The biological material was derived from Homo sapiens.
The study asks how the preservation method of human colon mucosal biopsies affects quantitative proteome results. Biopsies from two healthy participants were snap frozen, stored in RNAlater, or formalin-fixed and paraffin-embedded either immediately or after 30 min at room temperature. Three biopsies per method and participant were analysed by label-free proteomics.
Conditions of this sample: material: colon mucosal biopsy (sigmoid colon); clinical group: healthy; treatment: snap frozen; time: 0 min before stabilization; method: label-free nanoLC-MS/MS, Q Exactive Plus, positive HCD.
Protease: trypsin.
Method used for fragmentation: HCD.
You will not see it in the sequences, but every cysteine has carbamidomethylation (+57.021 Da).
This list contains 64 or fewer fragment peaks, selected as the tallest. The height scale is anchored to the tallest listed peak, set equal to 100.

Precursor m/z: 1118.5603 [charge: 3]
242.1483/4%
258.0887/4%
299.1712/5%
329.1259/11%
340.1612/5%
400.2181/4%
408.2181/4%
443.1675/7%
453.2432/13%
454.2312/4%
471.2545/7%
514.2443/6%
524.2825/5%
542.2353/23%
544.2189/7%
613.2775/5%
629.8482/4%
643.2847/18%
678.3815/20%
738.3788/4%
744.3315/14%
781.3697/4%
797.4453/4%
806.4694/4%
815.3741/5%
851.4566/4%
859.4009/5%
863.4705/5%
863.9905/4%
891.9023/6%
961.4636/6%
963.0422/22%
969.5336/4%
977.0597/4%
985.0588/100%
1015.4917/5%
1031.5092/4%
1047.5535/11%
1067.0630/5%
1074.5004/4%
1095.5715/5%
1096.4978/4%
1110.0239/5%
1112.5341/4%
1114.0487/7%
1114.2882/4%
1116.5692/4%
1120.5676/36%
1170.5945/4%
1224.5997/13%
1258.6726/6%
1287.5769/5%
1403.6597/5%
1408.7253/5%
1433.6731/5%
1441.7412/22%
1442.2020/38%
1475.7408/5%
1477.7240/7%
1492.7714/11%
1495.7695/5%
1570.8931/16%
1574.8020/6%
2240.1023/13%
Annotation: 678.38 [y6] | 806.47 [y7] | 1095.57 [y10] | 1224.60 [y11] | 1408.73 [y13] | 1495.77 [y14] | 1015.49 [y18 2+] | 2240.10 [y20] | 1120.57 [y20 2+] | 299.17 [b3] | 400.22 [b4] | 471.25 [b5] | 453.24 [b5-H2O] | 454.23 [b5-NH3] | 781.37 [b8-H2O] | 1096.50 [b11-NH3] | 1112.53 [precursor-NH3 3+] | 329.13 [int PAC] | 544.22 [int PACSQ] | 643.28 [int PACSQV]
Peptide: GQLTAPACSQVPLQDYQSALEASMKPFISSK at M+1 (0.65) or GQLTAPACSQ(+0.98)VPLQDYQSALEASMKPFISSK (0.25)
Neutral mass: 3352.659 Da (M+1 peak)